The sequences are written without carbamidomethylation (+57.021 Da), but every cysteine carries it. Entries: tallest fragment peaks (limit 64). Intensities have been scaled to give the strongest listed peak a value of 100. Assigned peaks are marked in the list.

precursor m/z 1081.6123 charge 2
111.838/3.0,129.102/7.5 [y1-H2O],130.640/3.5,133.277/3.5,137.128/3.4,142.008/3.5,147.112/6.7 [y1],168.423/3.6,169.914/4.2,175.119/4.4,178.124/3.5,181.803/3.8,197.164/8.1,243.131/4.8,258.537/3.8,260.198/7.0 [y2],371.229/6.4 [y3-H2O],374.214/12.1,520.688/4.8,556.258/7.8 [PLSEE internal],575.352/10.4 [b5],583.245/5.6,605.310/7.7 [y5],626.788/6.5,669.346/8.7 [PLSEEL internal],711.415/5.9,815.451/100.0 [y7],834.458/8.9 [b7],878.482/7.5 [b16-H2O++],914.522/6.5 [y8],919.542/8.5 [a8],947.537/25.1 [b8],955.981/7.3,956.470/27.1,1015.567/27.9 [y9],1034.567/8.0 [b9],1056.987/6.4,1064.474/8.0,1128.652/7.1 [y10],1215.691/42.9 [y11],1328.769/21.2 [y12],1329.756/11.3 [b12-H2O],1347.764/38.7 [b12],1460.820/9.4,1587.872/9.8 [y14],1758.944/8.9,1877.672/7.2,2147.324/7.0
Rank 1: KYLGLQMLSLTVPLSEELK
Posterior probability: 99%
Runners-up: -
Elemental formula: C99H168N22O29S; Monoisotopic mass: 2161.2068 Da; Precursor mass error: +1.5 ppm; Explained intensity: 69%; Protein match: Serine protease HTRA4 (HTRA4, P83105); Protein's organism: Homo sapiens

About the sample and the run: The sample was obtained from Homo sapiens. The proteins were cleaved with trypsin. How were the ions fragmented? By HCD.